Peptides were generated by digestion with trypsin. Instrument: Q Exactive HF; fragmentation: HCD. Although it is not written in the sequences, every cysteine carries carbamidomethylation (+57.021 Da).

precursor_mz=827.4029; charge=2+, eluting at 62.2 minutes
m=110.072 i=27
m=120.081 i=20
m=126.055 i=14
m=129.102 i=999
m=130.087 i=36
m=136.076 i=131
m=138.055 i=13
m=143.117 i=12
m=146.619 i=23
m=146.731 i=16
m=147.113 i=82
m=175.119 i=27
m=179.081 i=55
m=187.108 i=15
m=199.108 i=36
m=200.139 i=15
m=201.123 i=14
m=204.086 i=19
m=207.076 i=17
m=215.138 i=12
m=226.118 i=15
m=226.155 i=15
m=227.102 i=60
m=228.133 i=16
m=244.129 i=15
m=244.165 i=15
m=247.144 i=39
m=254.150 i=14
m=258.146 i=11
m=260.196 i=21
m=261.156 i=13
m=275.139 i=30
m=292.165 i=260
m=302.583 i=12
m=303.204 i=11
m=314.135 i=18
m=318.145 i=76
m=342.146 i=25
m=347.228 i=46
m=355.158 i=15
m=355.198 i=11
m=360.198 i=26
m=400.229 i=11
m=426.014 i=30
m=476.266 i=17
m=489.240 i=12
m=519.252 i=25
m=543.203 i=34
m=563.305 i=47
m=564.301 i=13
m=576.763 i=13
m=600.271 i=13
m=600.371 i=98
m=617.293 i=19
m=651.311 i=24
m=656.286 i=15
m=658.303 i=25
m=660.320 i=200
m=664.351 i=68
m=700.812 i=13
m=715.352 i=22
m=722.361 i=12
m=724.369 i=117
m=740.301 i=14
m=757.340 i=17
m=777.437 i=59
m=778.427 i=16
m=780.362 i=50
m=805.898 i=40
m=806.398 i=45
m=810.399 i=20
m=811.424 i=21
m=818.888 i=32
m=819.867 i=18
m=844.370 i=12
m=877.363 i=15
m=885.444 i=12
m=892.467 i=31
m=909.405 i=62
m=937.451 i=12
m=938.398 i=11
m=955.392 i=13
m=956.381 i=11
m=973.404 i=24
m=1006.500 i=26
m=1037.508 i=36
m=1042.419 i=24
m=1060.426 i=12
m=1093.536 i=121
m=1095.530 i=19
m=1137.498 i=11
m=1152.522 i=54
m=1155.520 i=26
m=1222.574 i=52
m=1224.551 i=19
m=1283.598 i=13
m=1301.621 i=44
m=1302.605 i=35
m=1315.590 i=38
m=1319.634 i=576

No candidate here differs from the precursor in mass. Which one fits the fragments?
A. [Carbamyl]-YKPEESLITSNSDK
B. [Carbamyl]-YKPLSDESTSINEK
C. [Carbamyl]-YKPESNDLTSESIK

Candidate C, [Carbamyl]-YKPESNDLTSESIK.

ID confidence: 90%
Explained peaks: [(147.113, "y1"), (260.196, "y2"), (347.228, "y3"), (476.266, "y4"), (563.305, "y5"), (664.351, "y6"), (777.437, "y7"), (892.467, "y8"), (1006.500, "y9"), (1093.536, "y10"), (1222.574, "y11"), (1319.634, "y12"), (660.320, "y12 2+"), (724.369, "y13 2+"), (207.076, "b1"), (877.363, "b7"), (129.102, "y1-H2O"), (130.087, "y1-NH3"), (1301.621, "y12-H2O"), (1302.605, "y12-NH3"), (651.311, "y12-H2O 2+"), (715.352, "y13-H2O 2+"), (318.145, "b2-NH3"), (179.081, "a1"), (818.888, "p-NH3 2+"), (199.108, "internal PE-CO"), (201.123, "internal SI"), (215.138, "internal LT"), (226.155, "internal KP"), (227.102, "internal PE"), (314.135, "internal PES"), (355.198, "internal KPE"), (543.203, "internal PESND"), (656.286, "internal PESNDL"), (136.076, "Imm-Y")]